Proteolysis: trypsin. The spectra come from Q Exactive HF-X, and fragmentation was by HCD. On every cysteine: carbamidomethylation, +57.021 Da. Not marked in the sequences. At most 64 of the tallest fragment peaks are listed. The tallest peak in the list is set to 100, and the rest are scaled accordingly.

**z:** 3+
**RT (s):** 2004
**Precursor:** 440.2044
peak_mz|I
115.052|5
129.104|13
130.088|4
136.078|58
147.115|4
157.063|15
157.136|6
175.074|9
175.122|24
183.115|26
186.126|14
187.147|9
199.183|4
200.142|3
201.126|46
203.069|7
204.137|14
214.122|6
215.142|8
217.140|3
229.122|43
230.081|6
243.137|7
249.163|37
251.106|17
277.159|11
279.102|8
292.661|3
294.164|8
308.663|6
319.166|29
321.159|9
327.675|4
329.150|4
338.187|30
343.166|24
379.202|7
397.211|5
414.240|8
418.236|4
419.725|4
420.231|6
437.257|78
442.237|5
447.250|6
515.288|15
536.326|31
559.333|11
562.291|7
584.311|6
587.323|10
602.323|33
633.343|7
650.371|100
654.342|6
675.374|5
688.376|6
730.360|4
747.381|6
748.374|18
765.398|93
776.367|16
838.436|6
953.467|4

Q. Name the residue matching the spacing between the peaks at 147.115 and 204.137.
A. Measured gap 57.022 versus residue mass 57.021: a match to glycine (G).

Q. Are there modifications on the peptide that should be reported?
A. The answer is no.

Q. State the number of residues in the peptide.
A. It contains 11 residues.

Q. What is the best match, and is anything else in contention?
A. SDYDYLDKDGK
Confidence: 99%

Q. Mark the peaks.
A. 136.08 immonium Y, 338.19 y6^2, 319.17 y3, 186.13 y2-H2O, 204.14 y2, 129.10 y1-H2O, 175.07 a2, 562.29 y5, 203.07 b2, 838.44 y7, 675.37 y6, 953.47 y8, 419.73 y7^2, 147.12 y1, 130.09 y1-NH3
Probable co-eluting peptide: LDNVVYR/2 at m/z 439.74, with 175.12 y1, 229.12 b2, 343.17 b3, 437.26 y3, 442.24 b4, 536.33 y4, 650.37 y5, 765.40 y6